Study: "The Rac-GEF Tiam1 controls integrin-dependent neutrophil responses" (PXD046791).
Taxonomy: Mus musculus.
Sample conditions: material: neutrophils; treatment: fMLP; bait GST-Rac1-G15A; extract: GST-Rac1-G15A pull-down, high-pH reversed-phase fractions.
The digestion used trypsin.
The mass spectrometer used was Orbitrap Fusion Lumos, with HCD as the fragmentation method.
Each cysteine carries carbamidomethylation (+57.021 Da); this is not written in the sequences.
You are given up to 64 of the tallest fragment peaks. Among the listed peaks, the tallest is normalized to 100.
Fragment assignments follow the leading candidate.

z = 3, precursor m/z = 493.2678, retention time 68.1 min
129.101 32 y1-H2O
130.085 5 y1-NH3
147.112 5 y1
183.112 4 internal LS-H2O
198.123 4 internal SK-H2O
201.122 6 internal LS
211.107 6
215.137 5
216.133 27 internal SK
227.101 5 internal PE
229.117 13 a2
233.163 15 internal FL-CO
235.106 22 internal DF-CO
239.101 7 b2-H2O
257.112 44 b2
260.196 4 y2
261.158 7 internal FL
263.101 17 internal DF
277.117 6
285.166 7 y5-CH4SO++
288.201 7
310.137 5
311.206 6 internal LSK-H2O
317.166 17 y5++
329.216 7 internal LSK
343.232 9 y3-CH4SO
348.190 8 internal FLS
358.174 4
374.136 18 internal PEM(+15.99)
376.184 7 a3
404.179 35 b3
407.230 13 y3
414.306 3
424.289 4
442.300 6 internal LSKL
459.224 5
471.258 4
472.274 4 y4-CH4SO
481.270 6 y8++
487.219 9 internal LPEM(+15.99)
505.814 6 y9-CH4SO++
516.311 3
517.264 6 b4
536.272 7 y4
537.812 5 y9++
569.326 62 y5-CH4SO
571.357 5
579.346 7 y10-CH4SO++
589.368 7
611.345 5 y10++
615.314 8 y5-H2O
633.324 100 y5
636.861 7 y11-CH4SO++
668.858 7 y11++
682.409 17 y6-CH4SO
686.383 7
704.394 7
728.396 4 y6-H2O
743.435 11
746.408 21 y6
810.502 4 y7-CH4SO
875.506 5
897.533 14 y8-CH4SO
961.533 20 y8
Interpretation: (+42.01)-VDFLSKLPEM(+15.99)LK (confidence 90%)
Molecular formula: C68H112N14O20S | Calculated mass: 1476.7898 Da | Precursor mass error: -5.6 ppm | Bonds covered: 10 of 11 | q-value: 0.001 | Protein match: Glutathione S-transferase class-mu 26 kDa isozyme (P08515) | Residues: 120-131 | Taxon: Schistosoma japonicum | Observed mass: 1476.782 Da